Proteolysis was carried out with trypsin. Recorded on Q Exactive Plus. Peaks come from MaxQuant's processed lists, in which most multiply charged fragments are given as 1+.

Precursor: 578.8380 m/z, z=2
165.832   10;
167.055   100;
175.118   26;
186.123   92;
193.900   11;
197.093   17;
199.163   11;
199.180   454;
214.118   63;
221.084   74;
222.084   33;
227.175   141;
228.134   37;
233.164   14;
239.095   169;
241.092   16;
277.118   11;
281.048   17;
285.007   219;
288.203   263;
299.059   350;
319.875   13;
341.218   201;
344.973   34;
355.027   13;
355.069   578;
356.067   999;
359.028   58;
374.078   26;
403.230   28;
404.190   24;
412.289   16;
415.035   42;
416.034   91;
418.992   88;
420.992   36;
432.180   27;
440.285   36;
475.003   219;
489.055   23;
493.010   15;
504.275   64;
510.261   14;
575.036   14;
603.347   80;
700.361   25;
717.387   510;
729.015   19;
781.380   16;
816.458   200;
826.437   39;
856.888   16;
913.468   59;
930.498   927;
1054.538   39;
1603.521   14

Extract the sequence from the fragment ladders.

The uncharged mass of the precursor at m/z 578.8380 (2+) is 1155.661 Da.

The y-ion series, read from the C-terminus, with a start of 19.018 (water plus a proton):
y1 175.118: +156.100 = R
y2 288.203: +113.085 = L/I
y3 403.230: +115.027 = D
y4 504.275: +101.045 = T
y5 603.347: +99.072 = V
y6 717.387: +114.040 = N
y7 816.458: +99.071 = V
y8 930.498: +114.040 = N
MH+ - last y ion: 226.17 = a mass that would fit L/I + L/I

b series, N-terminal residue first, counted from a proton (1.007):
b2 227.175: +226.168 = a mass that would fit L/I + L/I
b3 341.218: +114.043 = N
b4 440.285: +99.067 = V

Together the steps give {226.168}NVNVTDLR, with each open stretch written as its mass. L stands for leucine or isoleucine, which have the same mass.

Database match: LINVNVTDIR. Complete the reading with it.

Gap 226.168 -> LI (226.168)
The whole peptide comes to 1155.661 Da, against 1155.661 measured.

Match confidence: very strong
Peak labels: {"y1": 175.118, "NV-CO internal": 186.123, "a2": 199.180, "NV internal": 214.118, "b2": 227.175, "IN internal": 228.134, "y2": 288.203, "b3": 341.218, "y3": 403.230, "a4": 412.289, "b4": 440.285, "y4": 504.275, "y5": 603.347, "y6-NH3": 700.361, "y6": 717.387, "y7": 816.458, "y8-NH3": 913.468, "y8": 930.498}